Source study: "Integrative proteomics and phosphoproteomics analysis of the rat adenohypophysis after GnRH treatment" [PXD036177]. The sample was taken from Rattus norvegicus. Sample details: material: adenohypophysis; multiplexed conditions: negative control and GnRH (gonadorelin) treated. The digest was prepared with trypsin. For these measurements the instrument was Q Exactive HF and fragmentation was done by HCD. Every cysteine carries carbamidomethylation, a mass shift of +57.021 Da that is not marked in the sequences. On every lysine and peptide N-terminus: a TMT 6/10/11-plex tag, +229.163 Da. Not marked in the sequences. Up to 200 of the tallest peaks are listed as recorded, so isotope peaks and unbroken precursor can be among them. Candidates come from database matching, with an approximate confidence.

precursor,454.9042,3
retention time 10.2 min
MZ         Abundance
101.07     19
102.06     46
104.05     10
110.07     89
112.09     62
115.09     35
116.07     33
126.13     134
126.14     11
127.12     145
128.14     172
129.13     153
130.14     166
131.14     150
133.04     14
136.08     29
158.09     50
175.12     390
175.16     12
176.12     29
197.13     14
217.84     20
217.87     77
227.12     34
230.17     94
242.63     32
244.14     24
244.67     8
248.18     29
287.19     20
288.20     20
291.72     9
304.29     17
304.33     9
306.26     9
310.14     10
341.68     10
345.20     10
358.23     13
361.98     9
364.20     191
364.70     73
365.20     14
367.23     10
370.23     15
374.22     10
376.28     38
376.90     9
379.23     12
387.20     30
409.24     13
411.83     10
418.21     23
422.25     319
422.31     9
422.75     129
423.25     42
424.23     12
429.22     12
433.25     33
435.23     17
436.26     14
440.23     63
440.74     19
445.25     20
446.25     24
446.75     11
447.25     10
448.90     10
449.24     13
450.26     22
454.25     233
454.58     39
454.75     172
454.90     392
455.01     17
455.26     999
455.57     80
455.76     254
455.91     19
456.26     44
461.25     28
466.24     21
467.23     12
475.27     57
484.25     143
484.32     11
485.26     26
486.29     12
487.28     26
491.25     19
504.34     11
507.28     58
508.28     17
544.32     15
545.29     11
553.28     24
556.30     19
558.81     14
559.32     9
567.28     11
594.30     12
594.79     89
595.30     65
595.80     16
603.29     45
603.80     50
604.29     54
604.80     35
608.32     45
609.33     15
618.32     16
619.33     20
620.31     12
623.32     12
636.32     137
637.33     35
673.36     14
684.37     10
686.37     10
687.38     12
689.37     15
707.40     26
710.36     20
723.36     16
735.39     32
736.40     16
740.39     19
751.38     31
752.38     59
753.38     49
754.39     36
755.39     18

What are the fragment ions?
175.12 (y1 +R); 387.20 (y3 +PD); 484.25 (y4 +P); 242.63 (y4 2+); 364.20 (y6 2+ +SR); 287.19 (b1 +G); 450.26 (b2 +Y); 507.28 (b3 +G); 636.32 (b4 +E); 723.36 (b5 +S); 440.23 (b6 2+ +R); 594.79 (b9 2+ +PPD); 158.09 (y1-NH3); 466.24 (y4-H2O); 467.23 (y4-NH3); 623.32 (y5-NH3); 710.36 (y6-NH3); 618.32 (b4-H2O); 448.90 (precursor-H2O 3+); 454.90 (precursor 3+); 102.06 (immonium E); 112.09 (immonium R-NH3); 136.08 (immonium Y); 230.17 (cleaved tag); 126.13 (reporter ion); 127.12 (reporter ion); 128.14 (reporter ion); 129.13 (reporter ion); 130.14 (reporter ion); 131.14 (reporter ion); 176.12 (y1 isotope); 364.70 (y6 2+ isotope); 365.20 (y6 2+ 2nd isotope); 440.74 (b6 2+ isotope); 508.28 (b3 isotope); 595.30 (b9 2+ isotope); 595.80 (b9 2+ 2nd isotope); 637.33 (b4 isotope)

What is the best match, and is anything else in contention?
GYGESRPPDR
Conf.: 0.99